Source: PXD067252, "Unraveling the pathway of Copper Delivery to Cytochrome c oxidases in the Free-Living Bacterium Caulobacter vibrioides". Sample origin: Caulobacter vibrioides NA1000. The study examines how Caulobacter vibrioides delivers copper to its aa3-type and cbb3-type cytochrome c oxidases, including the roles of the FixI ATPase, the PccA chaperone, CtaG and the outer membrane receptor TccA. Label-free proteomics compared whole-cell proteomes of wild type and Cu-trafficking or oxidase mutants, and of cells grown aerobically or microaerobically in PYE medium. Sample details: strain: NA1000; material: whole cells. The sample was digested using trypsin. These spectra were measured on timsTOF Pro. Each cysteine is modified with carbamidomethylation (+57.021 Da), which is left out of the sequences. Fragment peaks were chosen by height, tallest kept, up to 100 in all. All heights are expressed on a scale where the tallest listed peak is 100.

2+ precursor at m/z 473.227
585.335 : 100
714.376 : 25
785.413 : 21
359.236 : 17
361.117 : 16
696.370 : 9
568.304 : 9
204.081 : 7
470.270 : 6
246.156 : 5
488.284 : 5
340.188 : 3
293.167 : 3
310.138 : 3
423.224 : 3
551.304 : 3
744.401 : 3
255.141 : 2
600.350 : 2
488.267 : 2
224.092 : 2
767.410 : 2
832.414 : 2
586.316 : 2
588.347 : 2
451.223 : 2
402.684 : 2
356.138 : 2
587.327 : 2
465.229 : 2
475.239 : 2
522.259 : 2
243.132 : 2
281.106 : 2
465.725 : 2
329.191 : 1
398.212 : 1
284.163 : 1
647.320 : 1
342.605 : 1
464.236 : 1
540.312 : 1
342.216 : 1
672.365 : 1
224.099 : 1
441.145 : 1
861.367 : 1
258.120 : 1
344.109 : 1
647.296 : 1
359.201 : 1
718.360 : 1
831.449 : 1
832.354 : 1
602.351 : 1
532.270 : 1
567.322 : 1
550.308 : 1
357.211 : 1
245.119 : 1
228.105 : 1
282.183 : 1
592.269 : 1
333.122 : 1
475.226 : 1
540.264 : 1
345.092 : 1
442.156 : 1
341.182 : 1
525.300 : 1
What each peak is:
204.081,a2
243.132,int. EL
246.156,y2
284.163,y5-18(2+)
293.167,y5(2+)
333.122,a3
340.188,int. PEL
342.216,y3-17
359.236,y3
361.117,b3
470.270,y4-18
488.284,y4
567.322,y5-18
568.304,y5-17
585.335,y5
696.370,y6-18
714.376,y6
767.410,y7-18
785.413,y7
Call: CAEPELAR 99%
Calculated mass: 944.4386 Da
Explained intensity: 75%
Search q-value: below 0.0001
Protein: Transcriptional regulator xylR (xylR, A0A0H3CCI6)
Taxon: Caulobacter vibrioides